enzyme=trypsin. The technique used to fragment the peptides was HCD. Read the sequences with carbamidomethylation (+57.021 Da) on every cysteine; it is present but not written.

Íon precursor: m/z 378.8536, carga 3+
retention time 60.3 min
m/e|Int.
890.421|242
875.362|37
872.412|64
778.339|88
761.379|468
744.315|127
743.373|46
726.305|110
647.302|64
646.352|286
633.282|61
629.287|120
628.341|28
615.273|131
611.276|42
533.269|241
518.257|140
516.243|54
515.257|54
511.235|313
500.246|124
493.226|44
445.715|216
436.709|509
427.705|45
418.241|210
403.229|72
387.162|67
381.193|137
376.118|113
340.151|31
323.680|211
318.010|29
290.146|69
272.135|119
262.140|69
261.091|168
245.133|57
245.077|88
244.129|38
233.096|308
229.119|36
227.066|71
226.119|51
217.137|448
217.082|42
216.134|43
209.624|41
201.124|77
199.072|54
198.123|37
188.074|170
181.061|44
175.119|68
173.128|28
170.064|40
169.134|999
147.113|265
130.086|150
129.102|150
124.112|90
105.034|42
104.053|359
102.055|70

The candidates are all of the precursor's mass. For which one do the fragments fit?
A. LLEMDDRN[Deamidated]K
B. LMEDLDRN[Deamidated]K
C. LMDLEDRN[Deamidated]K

Answer: B
The number of matched b and y ions is 6 for A, 13 for B and 9 for C.

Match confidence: 99%
Peaks accounted for:
m/z 102.06: imm. E
m/z 104.05: imm. M
m/z 129.10: y1-18
m/z 130.09: y1-17
m/z 147.11: y1
m/z 201.12: DL-28 internal
m/z 209.62: y3^2
m/z 217.08: ED-28 internal
m/z 217.14: a2
m/z 227.07: ED-18 internal
m/z 229.12: DL internal
m/z 233.10: ME-28 internal
m/z 244.13: y2-18
m/z 245.08: ED internal
m/z 245.13: b2
m/z 261.09: ME internal
m/z 262.14: y2
m/z 272.14: DR internal
m/z 323.68: y5^2
m/z 376.12: MED internal
m/z 381.19: y6^2
m/z 387.16: DRN[Deamidated] internal
m/z 418.24: y3
m/z 436.71: y7-18^2
m/z 445.72: y7^2
m/z 500.25: DLDR internal
m/z 511.24: y8^2
m/z 515.26: y4-18
m/z 516.24: y4-17
m/z 533.27: y4
m/z 628.34: y5-18
m/z 646.35: y5
m/z 743.37: y6-18
m/z 761.38: y6
m/z 872.41: y7-18
m/z 890.42: y7